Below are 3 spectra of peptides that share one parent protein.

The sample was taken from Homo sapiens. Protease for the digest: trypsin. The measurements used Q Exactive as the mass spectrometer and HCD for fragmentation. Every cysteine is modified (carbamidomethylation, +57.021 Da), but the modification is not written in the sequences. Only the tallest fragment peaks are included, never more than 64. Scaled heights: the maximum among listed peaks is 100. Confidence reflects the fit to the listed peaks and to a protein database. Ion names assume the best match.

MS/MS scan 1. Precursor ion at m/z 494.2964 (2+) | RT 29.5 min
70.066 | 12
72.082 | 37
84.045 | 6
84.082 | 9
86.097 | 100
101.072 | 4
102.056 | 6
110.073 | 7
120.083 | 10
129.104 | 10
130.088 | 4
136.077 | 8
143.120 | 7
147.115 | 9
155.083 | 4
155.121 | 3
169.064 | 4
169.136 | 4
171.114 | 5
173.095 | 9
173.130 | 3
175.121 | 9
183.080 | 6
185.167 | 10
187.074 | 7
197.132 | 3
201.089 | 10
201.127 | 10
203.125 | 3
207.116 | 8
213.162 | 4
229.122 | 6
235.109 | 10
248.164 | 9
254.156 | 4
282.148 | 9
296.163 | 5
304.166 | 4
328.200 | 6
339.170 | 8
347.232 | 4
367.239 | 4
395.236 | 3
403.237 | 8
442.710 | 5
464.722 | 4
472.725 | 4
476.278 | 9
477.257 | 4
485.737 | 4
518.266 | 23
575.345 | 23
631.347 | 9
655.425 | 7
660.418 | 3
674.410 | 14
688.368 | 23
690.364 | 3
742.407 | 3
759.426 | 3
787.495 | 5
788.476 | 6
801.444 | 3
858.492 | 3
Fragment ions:
  147.12 y_1
  248.16 y_2
  347.23 y_3
  476.28 y_4
  575.35 y_5
  674.41 y_6
  787.50 y_7
  201.09 b_2
  129.10 y_1-H2O
  130.09 y_1-NH3
  183.08 b_2-H2O
  296.16 b_3-H2O
  395.24 b_4-H2O
  102.06 a_1
  173.10 a_2
  173.13 internal-VT-CO
  185.17 internal-LV-CO
  201.13 internal-VT
  213.16 internal-LV
  229.12 internal-VE
  72.08 V immonium
  84.05 E-H2O immonium
  84.08 K-NH3 immonium
  86.10 L/I immonium
Leading candidate: EALVVEVTK
Match confidence: 99%

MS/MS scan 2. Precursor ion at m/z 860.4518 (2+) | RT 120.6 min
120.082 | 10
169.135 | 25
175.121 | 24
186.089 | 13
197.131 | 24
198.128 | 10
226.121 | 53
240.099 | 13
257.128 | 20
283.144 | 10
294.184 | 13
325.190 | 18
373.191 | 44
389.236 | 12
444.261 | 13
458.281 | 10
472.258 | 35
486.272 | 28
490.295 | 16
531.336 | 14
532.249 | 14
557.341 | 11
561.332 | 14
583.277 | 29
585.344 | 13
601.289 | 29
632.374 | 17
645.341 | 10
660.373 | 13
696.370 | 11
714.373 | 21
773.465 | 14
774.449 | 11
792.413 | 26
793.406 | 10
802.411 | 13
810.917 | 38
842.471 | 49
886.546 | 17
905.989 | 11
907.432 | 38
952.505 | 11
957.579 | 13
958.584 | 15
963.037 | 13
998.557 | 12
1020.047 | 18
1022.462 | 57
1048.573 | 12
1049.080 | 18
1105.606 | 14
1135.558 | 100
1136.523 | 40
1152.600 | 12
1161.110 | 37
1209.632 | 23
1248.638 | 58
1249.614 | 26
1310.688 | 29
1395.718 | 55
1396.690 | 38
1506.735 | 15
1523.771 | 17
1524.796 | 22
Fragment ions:
  175.12 y_1
  532.25 y_4
  645.34 y_5
  792.41 y_6
  907.43 y_7
  1022.46 y_8
  1135.56 y_9
  1248.64 y_10
  1395.72 y_11
  1523.77 y_12
  810.92 y_13^2
  197.13 b_2
  325.19 b_3
  472.26 b_4
  585.34 b_5
  1506.74 y_12-NH3
  802.41 y_13-NH3^2
  169.14 a_2
  373.19 internal-PQF
  120.08 F immonium
Leading candidate: VPQFILDDFIQNDR
Match confidence: 99%

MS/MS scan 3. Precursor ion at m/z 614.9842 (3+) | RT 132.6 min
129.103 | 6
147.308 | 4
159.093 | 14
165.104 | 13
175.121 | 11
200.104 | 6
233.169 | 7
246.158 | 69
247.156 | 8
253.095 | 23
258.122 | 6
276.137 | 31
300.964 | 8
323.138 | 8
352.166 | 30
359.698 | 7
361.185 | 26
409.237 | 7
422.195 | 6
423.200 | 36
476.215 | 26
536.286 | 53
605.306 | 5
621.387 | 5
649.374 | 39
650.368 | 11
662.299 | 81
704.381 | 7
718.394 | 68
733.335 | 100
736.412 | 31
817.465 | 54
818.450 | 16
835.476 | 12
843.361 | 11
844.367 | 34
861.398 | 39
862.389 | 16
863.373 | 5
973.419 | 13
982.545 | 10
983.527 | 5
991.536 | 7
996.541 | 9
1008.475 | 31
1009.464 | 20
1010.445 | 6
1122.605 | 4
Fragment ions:
  175.12 y_1
  246.16 y_2
  361.19 y_3
  476.22 y_4
  662.30 y_5
  733.34 y_6
  861.40 y_7
  1008.48 y_8
  253.10 b_2
  352.17 b_3
  423.20 b_4
  536.29 b_5
  649.37 b_6
  736.41 b_7
  835.48 b_8
  982.55 b_9
  323.14 y_5-NH3^2
  844.37 y_7-NH3
  422.20 y_7-H2O^2
  718.39 b_7-H2O
  359.70 b_7-H2O^2
  817.47 b_8-H2O
  409.24 b_8-H2O^2
  200.10 internal-QA
  276.14 internal-FQ
  159.09 W immonium
Leading candidate: DHVALLSVFQAWDDAR
Match confidence: 99%

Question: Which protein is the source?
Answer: ATP-dependent RNA helicase A (DHX9, Q08211).

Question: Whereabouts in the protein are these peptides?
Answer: VPQFILDDFIQNDR (421-434), DHVALLSVFQAWDDAR (914-929), EALVVEVTK (1108-1116).

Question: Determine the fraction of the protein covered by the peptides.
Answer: 3% coverage, from 39 of 1270 residues.